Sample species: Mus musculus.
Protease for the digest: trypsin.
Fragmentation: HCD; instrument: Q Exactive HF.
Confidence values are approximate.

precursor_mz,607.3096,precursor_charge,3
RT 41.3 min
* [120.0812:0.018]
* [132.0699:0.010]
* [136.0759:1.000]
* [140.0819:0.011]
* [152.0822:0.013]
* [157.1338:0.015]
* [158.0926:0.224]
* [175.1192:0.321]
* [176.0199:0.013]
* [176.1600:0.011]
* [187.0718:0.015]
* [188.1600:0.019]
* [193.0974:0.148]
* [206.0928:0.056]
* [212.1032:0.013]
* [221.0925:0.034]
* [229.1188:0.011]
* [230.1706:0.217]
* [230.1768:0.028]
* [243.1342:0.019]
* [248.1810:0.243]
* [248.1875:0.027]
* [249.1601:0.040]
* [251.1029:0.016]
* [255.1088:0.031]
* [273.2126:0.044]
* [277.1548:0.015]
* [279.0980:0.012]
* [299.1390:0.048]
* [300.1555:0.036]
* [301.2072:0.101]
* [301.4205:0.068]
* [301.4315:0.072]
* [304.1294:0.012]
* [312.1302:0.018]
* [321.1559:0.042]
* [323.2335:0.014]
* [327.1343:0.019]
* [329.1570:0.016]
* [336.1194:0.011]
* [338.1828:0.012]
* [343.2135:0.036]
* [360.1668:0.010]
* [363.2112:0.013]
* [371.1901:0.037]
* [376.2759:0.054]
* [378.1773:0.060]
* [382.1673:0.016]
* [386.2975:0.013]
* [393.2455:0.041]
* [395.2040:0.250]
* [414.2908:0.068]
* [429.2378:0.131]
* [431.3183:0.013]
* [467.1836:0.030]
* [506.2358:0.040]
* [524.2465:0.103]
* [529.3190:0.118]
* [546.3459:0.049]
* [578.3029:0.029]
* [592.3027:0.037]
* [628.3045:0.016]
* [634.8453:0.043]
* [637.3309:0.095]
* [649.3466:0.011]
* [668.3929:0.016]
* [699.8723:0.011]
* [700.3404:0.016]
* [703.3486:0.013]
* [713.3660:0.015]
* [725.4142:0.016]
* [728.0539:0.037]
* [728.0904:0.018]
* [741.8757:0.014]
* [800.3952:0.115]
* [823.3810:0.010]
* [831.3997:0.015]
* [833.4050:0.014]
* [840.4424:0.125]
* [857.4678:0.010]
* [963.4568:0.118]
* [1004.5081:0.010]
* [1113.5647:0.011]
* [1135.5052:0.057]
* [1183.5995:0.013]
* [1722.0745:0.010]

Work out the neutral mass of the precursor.
Result 1818.907 Da; calc: (m/z − 1.00728) × 3.

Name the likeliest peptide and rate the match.
[TMT6plex]-AIDRGDYYLEGYR
Conf.: high
Not ruled out: none in contention

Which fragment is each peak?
{"136.0759": "imm. Y", "158.0926": "y1-NH3", "175.1192": "y1", "187.0718": "EG internal", "193.0974": "GY-CO internal", "221.0925": "GY internal", "229.1188": "ID internal", "230.1706": "cleaved tag", "243.1342": "LE internal", "249.1601": "YL-CO internal", "251.1029": "DY-CO internal", "273.2126": "a1", "277.1548": "YL internal", "279.0980": "DY internal", "299.1390": "YY-CO internal", "300.1555": "LEG internal", "301.2072": "b1", "321.1559": "y2-NH3", "327.1343": "YY internal", "329.1570": "DRG internal", "336.1194": "GDY internal", "338.1828": "y2", "343.2135": "b4(2+)", "363.2112": "b5-NH3(2+)", "378.1773": "y3-NH3", "386.2975": "a2", "395.2040": "y3", "414.2908": "b2", "429.2378": "b6(2+)", "506.2358": "y4-H2O", "524.2465": "y4", "529.3190": "b3", "592.3027": "b8(2+)", "637.3309": "y5", "668.3929": "b4-NH3", "713.3660": "b10(2+)", "725.4142": "b5-NH3", "741.8757": "b11(2+)", "800.3952": "y6", "840.4424": "b6-NH3", "857.4678": "b6", "963.4568": "y7", "1135.5052": "y9", "1183.5995": "b8"}